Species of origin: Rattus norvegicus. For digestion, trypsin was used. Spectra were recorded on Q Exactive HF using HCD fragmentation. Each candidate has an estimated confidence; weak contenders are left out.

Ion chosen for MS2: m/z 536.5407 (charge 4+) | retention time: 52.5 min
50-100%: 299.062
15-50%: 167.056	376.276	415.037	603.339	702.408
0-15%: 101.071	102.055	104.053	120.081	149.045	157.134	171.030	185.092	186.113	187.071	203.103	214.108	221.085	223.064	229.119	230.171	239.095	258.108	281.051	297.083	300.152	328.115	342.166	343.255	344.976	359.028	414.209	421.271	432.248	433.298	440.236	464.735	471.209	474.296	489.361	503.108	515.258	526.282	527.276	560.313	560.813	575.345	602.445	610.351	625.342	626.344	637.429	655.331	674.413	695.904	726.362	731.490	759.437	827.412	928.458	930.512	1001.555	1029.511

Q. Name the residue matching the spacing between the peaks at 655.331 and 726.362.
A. The spacing of 71.031 matches alanine (A), whose residue mass is 71.037.

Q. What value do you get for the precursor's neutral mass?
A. M = (m/z − 1.00728) × 4 = 2142.134 Da.

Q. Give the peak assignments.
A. [(440.236, "y(3)"), (527.276, "y(4)"), (655.331, "y(5)"), (726.362, "y(6)"), (827.412, "y(7)"), (414.209, "y(7) 2+"), (928.458, "y(8)"), (464.735, "y(8) 2+"), (1029.511, "y(9)"), (515.258, "y(9) 2+"), (343.255, "b(1)"), (474.296, "b(2)"), (603.339, "b(3)"), (702.408, "b(4)"), (930.512, "b(6)"), (1001.555, "b(7)"), (575.345, "a(3)"), (674.413, "a(4)"), (101.071, "imm Q"), (102.055, "imm E"), (104.053, "imm M"), (230.171, "whole tag")]

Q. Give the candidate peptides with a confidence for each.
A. [+229.1629]-IMEVIDAITTTAQSHQR
Chance of being right: 99%